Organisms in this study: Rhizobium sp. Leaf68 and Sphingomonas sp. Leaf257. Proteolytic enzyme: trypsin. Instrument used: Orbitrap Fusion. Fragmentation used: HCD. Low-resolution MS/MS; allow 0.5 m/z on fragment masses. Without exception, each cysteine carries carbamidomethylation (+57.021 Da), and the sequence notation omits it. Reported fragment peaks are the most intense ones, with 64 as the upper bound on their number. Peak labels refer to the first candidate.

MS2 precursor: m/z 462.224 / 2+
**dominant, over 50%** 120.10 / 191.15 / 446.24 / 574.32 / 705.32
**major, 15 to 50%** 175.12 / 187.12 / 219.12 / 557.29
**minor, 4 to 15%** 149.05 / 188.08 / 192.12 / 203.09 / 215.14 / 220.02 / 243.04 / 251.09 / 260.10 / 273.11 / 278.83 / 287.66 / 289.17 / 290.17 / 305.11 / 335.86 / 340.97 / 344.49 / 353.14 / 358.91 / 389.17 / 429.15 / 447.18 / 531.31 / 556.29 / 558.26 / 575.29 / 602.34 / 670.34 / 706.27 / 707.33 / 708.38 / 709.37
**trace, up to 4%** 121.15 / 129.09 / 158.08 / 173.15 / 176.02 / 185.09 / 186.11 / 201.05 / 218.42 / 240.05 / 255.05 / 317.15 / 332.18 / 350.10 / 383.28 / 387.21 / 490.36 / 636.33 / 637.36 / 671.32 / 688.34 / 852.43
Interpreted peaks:
a2 191.15
y6 705.32
y4 446.24
F immonium 120.10
y5 574.32
b2 219.12
y5-NH3 557.29
y1 175.12
y5-H2O 556.29
y5-H2O²⁺ 278.83
y6+i 706.27
y2 290.17
y4-NH3 429.15
y5+i 575.29
y6²⁺ 353.14
y2-NH3 273.11
y4+i 447.18
y3 389.17
y5-NH3+i 558.26
y5²⁺ 287.66
y1-NH3 158.08
b3-H2O 332.18
b3 350.10
y7 852.43
y6-NH3 688.34
b2-H2O 201.05
Leading candidate: AFMQGVDR
Probability: 0.99
Chemical formula: C39H62N12O12S; Backbone bonds with an ion: 7 of 7; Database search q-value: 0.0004; Precursor neutral mass: 922.433 Da; Residues whose order the peaks leave open: none